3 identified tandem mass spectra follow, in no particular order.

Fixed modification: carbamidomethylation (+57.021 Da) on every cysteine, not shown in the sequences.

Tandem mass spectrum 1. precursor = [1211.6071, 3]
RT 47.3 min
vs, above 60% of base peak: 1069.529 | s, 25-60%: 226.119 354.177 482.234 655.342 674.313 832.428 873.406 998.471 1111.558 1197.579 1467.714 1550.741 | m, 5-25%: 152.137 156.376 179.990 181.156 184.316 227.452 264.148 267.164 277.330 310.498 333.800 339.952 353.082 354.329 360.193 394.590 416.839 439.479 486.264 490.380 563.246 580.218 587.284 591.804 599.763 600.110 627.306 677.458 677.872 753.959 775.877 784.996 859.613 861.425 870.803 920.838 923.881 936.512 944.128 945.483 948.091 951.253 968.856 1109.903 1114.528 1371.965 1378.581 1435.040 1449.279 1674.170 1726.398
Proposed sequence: LEQQQPHHIPTSAPVYQQPQQQPVAQSYGGYK 90%
Precursor mass error: +5.1 ppm
Backbone bonds with an ion: 13 of 31
Assigned peaks: 1069.529 is y10+, 998.471 is b8+, 354.177 is QQP internal, 1550.741 is y14+, 1467.714 is b13+, 1111.558 is b9+, 1197.579 is y11+, 655.342 is b11++, 482.234 is QQQP internal, 674.313 is y6+, 873.406 is y8+, 832.428 is b15++, 861.425 is b7+, 360.193 is PVY internal, 587.284 is y5+, 775.877 is y14++, 627.306 is b5+

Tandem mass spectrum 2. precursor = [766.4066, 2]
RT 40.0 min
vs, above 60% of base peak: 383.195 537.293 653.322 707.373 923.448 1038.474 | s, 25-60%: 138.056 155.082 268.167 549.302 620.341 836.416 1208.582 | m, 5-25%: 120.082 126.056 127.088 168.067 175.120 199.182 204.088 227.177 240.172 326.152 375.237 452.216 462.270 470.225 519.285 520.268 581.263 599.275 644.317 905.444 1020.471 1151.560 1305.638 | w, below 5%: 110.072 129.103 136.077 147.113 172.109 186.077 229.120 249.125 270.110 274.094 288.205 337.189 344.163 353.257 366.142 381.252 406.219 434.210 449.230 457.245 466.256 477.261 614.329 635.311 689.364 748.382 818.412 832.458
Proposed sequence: ILPGLDSESASSSIR 99%
Precursor mass error: +6.3 ppm
Backbone bonds with an ion: 13 of 14
Assigned peaks: 653.322 is y13++, 923.448 is y9+, 707.373 is y7+, 1038.474 is y10+, 383.195 is PGLD internal, 155.082 is PG internal, 1208.582 is y12+, 836.416 is y8+, 268.167 is LPG internal, 620.341 is y6+, 549.302 is y5+, 199.182 is a2+, 175.120 is y1+, 1305.638 is y13+, 1151.560 is y11+, 644.317 is y13-H2O++, 462.270 is y4+, 1020.471 is y10-H2O+, 127.088 is PG-CO internal, 227.177 is b2+, 905.444 is y9-H2O+, 470.225 is PGLDS internal, 375.237 is y3+, 353.257 is a4+, 381.252 is b4+, 689.364 is y7-H2O+, 288.205 is y2+, 229.120 is LD internal, 818.412 is y8-H2O+

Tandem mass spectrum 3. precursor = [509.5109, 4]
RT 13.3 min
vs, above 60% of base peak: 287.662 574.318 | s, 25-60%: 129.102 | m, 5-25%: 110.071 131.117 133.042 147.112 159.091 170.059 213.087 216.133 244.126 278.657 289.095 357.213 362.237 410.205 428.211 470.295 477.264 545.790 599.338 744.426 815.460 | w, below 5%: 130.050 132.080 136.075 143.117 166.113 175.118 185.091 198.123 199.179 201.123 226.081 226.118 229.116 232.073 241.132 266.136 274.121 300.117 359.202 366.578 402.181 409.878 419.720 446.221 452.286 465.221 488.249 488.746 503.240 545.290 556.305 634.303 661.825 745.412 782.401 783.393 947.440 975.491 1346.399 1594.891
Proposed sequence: KDLLENSM[Oxidation]LCAGIPDSKK 99%
Precursor mass error: +0.9 ppm
Backbone bonds with an ion: 13 of 17
Assigned peaks: 574.318 is y5+, 287.662 is y5++, 129.102 is y1-H2O+, 362.237 is y3+, 470.295 is b4+, 477.264 is y4+, 428.211 is PDSK internal, 216.133 is a2+, 133.042 is Imm-C(cam), 289.095 is CAG internal, 599.338 is b5+, 815.460 is y8+, 147.112 is y1+, 278.657 is y5-H2O++, 744.426 is y7+, 357.213 is b3+, 213.087 is PD internal, 244.126 is b2+, 226.118 is b2-H2O+, 488.249 is y9++, 452.286 is b4-H2O+, 232.073 is CA internal, 300.117 is PDS internal, 975.491 is y9+, 201.123 is DL-CO internal, 556.305 is y5-H2O+, 274.121 is LC internal, 465.221 is b8-H2O++, 229.116 is DL internal, 402.181 is LCAG internal, 947.440 is b8+, 185.091 is PD-CO internal, 783.393 is b7-NH3+, 782.401 is b7-H2O+, 661.825 is y12++

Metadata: Source organism: Homo sapiens. Precursors were fragmented using HCD.